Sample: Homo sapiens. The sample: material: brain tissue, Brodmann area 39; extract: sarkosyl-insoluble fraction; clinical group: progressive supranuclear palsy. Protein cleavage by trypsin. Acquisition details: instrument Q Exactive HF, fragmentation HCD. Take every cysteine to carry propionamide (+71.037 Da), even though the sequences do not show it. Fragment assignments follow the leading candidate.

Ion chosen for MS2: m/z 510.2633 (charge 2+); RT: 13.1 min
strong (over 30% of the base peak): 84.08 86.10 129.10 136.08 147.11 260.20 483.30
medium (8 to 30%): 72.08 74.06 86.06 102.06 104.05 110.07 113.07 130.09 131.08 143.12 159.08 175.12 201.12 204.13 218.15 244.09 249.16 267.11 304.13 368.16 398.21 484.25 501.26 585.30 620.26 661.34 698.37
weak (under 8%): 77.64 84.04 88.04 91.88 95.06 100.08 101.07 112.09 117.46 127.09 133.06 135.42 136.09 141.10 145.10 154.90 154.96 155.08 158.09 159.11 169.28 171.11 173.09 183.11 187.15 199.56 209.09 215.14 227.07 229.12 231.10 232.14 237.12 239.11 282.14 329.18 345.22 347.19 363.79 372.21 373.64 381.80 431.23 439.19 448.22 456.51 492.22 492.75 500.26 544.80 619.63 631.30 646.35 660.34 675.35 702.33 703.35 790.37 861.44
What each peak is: [(136.08, "Y immonium"), (84.08, "K-NH3 immonium"), (86.10, "L/I immonium"), (129.10, "y1-H2O"), (147.11, "y1"), (585.30, "y5"), (130.09, "y1-NH3"), (110.07, "H immonium"), (131.08, "a2"), (304.13, "b3-H2O"), (201.12, "y2-NH3"), (218.15, "y2"), (484.25, "y4"), (368.16, "int THE"), (698.37, "y6"), (501.26, "parent-H2O^2+"), (159.08, "b2"), (74.06, "T immonium"), (102.06, "E immonium"), (267.11, "int HE"), (84.04, "E-H2O immonium"), (239.11, "int TH"), (329.18, "y3-H2O"), (187.15, "int LT-CO"), (861.44, "y7"), (215.14, "int LT"), (439.19, "int THEA"), (347.19, "y3"), (431.23, "y7^2+")]
Candidates, best first:
#1 GTYLTHEAK (firm)
Modifications: none
Chemical formula: C45H70N12O15
Mass error: +3.6 ppm
Matched intensity: 58%
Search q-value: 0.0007
Species: Homo sapiens
Observed mass: 1018.512 Da
Residues whose order the peaks leave open: G1-T2